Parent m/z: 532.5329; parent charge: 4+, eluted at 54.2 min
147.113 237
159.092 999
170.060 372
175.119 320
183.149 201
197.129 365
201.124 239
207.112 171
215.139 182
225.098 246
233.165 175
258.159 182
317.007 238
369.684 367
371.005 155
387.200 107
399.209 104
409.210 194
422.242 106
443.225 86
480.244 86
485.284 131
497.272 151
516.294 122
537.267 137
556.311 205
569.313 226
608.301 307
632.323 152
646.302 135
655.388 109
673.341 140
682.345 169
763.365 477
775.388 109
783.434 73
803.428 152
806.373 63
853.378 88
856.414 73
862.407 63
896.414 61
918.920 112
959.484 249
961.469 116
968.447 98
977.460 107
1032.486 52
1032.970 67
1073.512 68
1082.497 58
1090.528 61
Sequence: TQGPILTASGKNPVMELNEK
Assignment confidence: good
Elemental formula: C91H155N25O31S
Monoisotopic mass: 2126.1042 Da
Species: Mus musculus
Residues whose order the peaks leave open: T1-I5, L6-A8, S9-K11, P13-V14, E16-E19
Fragment ions: 147.113 y1, 632.323 y5, 763.365 y6, 959.484 y8, 480.244 y8²⁺, 1073.512 y9, 537.267 y9²⁺, 673.341 y12²⁺, 497.272 b5

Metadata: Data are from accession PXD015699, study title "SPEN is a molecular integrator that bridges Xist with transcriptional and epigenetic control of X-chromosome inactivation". Species sampled: Mus musculus. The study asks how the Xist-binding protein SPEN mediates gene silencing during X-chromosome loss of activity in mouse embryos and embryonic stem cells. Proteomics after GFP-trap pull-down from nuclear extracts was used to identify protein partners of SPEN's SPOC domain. The sample: material: nuclear extract; extract: GFP-trap immunoprecipitate. Protease used: trypsin. Instrument used: Q Exactive HF-X. Fragmentation used: HCD.